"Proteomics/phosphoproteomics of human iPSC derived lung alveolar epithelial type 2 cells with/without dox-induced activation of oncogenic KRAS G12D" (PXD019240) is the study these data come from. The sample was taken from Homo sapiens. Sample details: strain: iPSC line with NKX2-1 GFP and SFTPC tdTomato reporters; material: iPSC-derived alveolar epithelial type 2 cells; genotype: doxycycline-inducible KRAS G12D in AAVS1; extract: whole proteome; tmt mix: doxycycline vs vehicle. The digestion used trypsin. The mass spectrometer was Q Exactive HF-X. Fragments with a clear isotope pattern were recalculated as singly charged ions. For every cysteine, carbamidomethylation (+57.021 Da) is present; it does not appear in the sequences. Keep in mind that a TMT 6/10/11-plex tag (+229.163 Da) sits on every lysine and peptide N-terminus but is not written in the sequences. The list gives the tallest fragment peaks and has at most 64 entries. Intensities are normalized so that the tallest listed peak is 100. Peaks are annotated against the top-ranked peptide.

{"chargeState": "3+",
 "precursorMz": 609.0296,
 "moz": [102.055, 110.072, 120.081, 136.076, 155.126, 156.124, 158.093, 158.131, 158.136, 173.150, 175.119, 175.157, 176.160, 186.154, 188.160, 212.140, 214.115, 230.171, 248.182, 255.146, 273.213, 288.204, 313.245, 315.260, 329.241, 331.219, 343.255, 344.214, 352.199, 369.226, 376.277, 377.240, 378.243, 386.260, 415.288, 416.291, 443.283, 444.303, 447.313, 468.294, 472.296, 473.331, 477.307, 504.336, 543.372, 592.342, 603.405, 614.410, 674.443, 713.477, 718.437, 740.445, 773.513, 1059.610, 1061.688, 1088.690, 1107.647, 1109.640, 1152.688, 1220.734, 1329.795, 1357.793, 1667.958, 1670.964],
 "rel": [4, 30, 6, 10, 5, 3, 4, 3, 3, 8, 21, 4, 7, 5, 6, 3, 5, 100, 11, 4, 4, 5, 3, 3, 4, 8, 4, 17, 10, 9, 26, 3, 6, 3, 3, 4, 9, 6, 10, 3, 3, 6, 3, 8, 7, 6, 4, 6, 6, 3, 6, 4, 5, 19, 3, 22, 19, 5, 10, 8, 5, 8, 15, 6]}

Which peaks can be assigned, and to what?
y1+ +R	175.119
y3+ +PP	369.226
y4+ +V	468.294
y6+ +IH	718.437
b5+	1107.647
b6+ +I	1220.734
b7+ +H	1357.793
y1-NH3+	158.093
y2-NH3+	255.146
y3-NH3+	352.199
a7+	1329.795
immonium E	102.055
immonium H	110.072
immonium Y	136.076
tag ion	230.171

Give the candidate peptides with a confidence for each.
  YEIKDIHVPPR, near certain, 99%

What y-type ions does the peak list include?
y1, y3, y4 and y6.

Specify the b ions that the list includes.
b5, b6 and b7.

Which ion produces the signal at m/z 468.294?
The ion y4+ accounts for m/z 468.294: the last 4 residues (VPPR), charge 1+.